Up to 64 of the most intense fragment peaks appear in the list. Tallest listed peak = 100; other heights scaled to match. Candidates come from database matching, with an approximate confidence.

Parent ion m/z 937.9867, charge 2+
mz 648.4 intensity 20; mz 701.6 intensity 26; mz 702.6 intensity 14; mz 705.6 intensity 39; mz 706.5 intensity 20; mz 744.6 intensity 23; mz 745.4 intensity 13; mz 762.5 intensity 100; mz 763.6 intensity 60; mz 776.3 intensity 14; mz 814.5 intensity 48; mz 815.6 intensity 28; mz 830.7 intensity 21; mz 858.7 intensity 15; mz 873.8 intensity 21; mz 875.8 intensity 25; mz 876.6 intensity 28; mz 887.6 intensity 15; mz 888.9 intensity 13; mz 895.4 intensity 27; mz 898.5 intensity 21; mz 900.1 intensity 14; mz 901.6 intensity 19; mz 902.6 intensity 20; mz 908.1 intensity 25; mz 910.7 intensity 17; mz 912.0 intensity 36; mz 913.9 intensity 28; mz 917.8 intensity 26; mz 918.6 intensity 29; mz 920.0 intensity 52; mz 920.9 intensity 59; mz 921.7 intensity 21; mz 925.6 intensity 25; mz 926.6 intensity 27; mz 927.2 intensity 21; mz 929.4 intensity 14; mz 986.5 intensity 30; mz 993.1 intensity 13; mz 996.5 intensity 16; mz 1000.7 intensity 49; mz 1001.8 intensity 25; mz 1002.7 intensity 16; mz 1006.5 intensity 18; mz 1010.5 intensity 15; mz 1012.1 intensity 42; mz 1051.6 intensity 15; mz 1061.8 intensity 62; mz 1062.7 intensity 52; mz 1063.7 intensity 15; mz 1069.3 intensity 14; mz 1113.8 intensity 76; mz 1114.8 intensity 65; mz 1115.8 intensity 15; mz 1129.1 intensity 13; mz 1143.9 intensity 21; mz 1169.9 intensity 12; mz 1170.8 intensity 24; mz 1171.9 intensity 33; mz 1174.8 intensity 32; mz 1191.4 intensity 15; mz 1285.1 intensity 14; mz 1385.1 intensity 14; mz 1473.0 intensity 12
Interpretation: [Gln->pyro-Glu]-QIIAEYIWIGGSGTDIR, probability 90%
PTMs: cyclisation to pyroglutamate on the N-terminus; Molecular formula: C86H131N21O26; Error: +0.8 ppm; Matched intensity: 41%; Bond coverage: 7 of 16; Residues whose order the peaks leave open: Q1-Y6, S12-T14, D15-R17
What each peak is: 648.4 [y6]; 701.6 [b6]; 702.6 [b6 13C]; 705.6 [y7]; 706.5 [y7 13C]; 762.5 [y8]; 763.6 [y8 13C]; 875.8 [y9]; 929.4 [prec-18^2]; 1000.7 [b8]; 1001.8 [b8 13C]; 1061.8 [y10]; 1062.7 [y10 13C]; 1113.8 [b9]; 1114.8 [b9 13C]; 1170.8 [b10]; 1174.8 [y11]; 1473.0 [b14]

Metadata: The biological material was derived from Selaginella moellendorffii. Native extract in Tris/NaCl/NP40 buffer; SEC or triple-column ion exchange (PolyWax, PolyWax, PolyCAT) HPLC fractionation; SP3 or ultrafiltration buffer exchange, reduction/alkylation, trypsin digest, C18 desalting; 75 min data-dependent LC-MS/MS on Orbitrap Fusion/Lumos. Recorded for this sample: run type: fraction series; material: green tissue; extract: native protein extract, size exclusion chromatography; fraction: SEC fraction 04. The peptides come from proteins digested with trypsin. Tandem mass spectra were obtained on Orbitrap Fusion Lumos. MS2 resolution: low (0.5 m/z tolerance).